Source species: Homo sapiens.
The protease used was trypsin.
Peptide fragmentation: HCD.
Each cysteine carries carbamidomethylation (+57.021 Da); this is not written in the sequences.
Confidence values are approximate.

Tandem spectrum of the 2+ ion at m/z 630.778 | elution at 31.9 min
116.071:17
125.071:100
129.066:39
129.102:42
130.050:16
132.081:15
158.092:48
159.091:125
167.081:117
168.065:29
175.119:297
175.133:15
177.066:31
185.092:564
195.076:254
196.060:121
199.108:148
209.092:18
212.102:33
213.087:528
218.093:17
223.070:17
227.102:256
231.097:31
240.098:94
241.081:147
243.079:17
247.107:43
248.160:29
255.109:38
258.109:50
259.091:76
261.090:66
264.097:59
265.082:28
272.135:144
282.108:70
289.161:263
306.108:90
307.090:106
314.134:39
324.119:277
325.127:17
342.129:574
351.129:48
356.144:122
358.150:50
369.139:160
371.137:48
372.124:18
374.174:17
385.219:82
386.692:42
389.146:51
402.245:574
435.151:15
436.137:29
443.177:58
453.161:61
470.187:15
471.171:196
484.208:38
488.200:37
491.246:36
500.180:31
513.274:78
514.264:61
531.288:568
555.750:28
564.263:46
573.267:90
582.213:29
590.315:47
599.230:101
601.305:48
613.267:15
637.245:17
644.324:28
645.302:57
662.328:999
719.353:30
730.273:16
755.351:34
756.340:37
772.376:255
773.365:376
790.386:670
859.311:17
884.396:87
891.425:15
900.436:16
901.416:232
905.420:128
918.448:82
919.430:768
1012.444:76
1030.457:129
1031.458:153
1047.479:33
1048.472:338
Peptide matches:
- DPEQ[Deamidated]QMELNR (near certain, 99%)
Modifications: deamidation on Q4; Elemental formula: C50H81N15O21S; Monoisotopic mass: 1259.5452 Da; Explained intensity: 80%; Backbone bonds with an ion: 9 of 9; Protein's organism: Homo sapiens; Precursor neutral mass: 1259.541 Da; Residues the ladder does not order: none
Identified fragments: 175.12 = y1 | 289.16 = y2 | 402.25 = y3 | 531.29 = y4 | 662.33 = y5 | 790.39 = y6 | 919.43 = y7 | 1048.47 = y8 | 573.27 = y9^2 | 213.09 = b2 | 342.13 = b3 | 471.17 = b4 | 599.23 = b5 | 730.27 = b6 | 859.31 = b7 | 158.09 = y1-NH3 | 272.14 = y2-NH3 | 385.22 = y3-NH3 | 513.27 = y4-H2O | 514.26 = y4-NH3 | 644.32 = y5-H2O | 645.30 = y5-NH3 | 772.38 = y6-H2O | 773.37 = y6-NH3 | 386.69 = y6-H2O^2 | 901.42 = y7-H2O | 1030.46 = y8-H2O | 564.26 = y9-H2O^2 | 195.08 = b2-H2O | 324.12 = b3-H2O | 453.16 = b4-H2O | 185.09 = a2 | 314.13 = a3 | 443.18 = a4 | 199.11 = internal PE-CO | 209.09 = internal PE-H2O | 227.10 = internal PE | 231.10 = internal EQ[Deamidated]-CO | 241.08 = internal EQ[Deamidated]-H2O | 243.08 = internal ME-H2O | 258.11 = internal Q[Deamidated]Q | 259.09 = internal EQ[Deamidated] | 261.09 = internal ME | 356.14 = internal PEQ[Deamidated] | 374.17 = internal MEL | 389.15 = internal Q[Deamidated]QM | 1031.46 = y8-H2O M+1